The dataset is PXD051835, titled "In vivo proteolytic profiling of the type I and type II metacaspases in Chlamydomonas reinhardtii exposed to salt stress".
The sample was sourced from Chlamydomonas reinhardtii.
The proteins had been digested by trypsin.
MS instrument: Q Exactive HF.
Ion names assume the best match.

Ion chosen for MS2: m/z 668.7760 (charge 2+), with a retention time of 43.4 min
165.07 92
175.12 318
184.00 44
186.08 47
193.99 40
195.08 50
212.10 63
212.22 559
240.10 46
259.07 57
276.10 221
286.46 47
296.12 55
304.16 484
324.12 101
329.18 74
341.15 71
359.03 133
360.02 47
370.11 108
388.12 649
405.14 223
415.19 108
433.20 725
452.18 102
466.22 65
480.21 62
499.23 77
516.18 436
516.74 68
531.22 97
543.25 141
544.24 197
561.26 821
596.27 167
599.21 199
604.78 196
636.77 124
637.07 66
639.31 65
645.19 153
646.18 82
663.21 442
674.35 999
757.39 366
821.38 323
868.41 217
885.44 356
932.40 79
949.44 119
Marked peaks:
y1: 175.12
int. M(ox)Q: 276.10
y2: 304.16
b3-CH4SO: 324.12
b3-H2O: 370.11
b3: 388.12
int. EM(ox)Q: 405.14
y3-H2O: 415.19
y3: 433.20
b4-CH4SO: 452.18
y7-H2O(2+): 466.22
b4: 516.18
y4-H2O: 543.25
y4-NH3: 544.24
y4: 561.26
b5-CH4SO: 599.21
b5-NH3: 646.18
b5: 663.21
y5: 674.35
y6-CH4SO: 757.39
y6: 821.38
y7-CH4SO: 885.44
y7-NH3: 932.40
y7: 949.44
Matches:
#1 (pyro)-QEM(ox)QM(ox)LQEER (very high, 99%)
Monoisotopic mass: 1335.5435 Da | Mass error: -4.5 ppm | Share of listed intensity explained: 74% | From protein: Uncharacterized protein (CHLRE_12g525150v5, A0A2K3D4C3) | Taxon: Chlamydomonas reinhardtii | Order not fixed by the main ion series: Q1-M3